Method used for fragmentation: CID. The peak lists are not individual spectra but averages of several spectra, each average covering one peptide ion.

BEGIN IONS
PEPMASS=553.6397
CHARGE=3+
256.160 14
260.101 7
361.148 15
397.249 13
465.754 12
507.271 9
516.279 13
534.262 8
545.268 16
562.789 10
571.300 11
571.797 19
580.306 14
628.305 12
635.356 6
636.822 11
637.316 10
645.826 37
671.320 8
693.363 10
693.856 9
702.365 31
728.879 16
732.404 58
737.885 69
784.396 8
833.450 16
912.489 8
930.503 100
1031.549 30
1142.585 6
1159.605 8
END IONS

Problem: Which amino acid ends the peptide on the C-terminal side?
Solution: K, lysine.

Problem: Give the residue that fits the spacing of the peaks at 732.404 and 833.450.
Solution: A gap of 101.046 fits threonine (T), residue mass 101.048.

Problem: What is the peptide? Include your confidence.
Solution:
#1 ALALMQTPTPTHHLK [high]

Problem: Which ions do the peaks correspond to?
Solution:
930.503 y8
737.885 y13++
732.404 y6
645.826 y11++
702.365 y12++
1031.549 y9
571.797 y10-NH3++
833.450 y7
728.879 y13-H2O++
361.148 internal-MQT
580.306 y10++
256.160 b3
516.279 y9++
397.249 y3
465.754 y8++
636.822 y11-H2O++
571.300 y10-H2O++
637.316 y11-NH3++
693.363 y12-H2O++
693.856 y12-NH3++
507.271 y9-H2O++
534.262 internal-PTPTH
912.489 y8-H2O
1159.605 y10
671.320 internal-PTPTHH
260.101 internal-MQ
635.356 y5
1142.585 y10-NH3

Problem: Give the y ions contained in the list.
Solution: y3, y5, y6, y7, y8, y9, y10, y11, y12 and y13.

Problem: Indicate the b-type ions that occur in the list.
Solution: b3.

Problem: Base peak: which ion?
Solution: What appears at m/z 930.503 is y8, namely the last 8 residues (PTPTHHLK), charge 1+.

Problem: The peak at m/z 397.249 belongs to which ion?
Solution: You are looking at y3 at m/z 397.249, which corresponds to the last 3 residues (HLK), charge 1+.